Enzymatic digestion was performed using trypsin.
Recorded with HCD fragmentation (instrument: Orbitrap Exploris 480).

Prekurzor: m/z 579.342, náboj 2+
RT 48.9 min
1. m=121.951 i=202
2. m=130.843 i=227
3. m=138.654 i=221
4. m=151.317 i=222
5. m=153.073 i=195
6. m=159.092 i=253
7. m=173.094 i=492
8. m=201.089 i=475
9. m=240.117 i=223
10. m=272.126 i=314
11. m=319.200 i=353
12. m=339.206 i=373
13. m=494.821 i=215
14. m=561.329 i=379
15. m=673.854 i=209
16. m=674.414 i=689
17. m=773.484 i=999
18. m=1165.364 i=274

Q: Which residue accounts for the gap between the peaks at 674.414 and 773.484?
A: Gap 99.070: valine (V), residue mass 99.068.

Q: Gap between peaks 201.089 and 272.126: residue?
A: Between the peaks lies a gap of 71.037, matching alanine (A), for which the residue mass is 71.037.

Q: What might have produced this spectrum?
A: EAALVLLETAK - firm, 99%

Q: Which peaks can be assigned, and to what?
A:
* 773.484 = y7
* 674.414 = y6
* 173.094 = a2
* 201.089 = b2
* 561.329 = y5
* 319.200 = y3
* 272.126 = b3

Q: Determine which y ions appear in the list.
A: y3, y5, y6 and y7.

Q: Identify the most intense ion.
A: mz=773.484; ion=y7; description=the last 7 residues (VLLETAK), charge 1+

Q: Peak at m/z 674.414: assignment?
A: That's y6 at m/z 674.414, in other words the last 6 residues (LLETAK), charge 1+.